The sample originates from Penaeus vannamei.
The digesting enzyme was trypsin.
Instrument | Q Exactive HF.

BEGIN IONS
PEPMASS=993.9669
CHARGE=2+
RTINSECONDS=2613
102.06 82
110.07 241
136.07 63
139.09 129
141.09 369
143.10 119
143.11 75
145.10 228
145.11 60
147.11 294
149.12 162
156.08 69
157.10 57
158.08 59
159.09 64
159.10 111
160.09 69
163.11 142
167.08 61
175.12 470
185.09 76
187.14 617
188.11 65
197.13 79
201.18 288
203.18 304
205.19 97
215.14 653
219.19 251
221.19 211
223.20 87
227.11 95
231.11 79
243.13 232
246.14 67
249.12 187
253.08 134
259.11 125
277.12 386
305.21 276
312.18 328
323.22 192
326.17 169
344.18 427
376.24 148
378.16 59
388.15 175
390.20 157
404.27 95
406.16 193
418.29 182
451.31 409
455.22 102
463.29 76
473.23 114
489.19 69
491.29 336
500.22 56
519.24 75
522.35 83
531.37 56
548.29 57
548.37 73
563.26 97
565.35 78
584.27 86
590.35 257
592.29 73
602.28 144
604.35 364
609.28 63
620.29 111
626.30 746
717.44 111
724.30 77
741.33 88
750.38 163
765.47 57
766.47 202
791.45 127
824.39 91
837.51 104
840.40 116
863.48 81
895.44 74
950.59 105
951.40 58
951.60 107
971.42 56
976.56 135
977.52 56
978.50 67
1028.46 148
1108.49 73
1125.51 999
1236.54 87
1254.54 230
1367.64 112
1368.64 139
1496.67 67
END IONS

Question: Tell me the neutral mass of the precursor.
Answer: A neutral mass of 1985.919 Da follows from (m/z − 1.00728) × 2.

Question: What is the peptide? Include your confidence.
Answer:
  TLEFEIEPGMVDGQEHR	very high

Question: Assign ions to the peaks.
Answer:
175.12	y(1)
312.18	y(2)
626.30	y(5)
741.33	y(6)
840.40	y(7)
1028.46	y(9)
1125.51	y(10)
563.26	y(10)(2+)
1254.54	y(11)
1367.64	y(12)
1496.67	y(13)
215.14	b(2)
344.18	b(3)
620.29	b(5)
609.28	y(5)-17
724.30	y(6)-17
1108.49	y(10)-17
1236.54	y(11)-18
197.13	b(2)-18
326.17	b(3)-18
473.23	b(4)-18
602.28	b(5)-18
187.14	a(2)
388.15	internal EFE-18
390.20	internal LEF
406.16	internal EFE
500.22	internal PGMVD
519.24	internal LEFE
102.06	immonium E
110.07	immonium H
1368.64	y(12)+i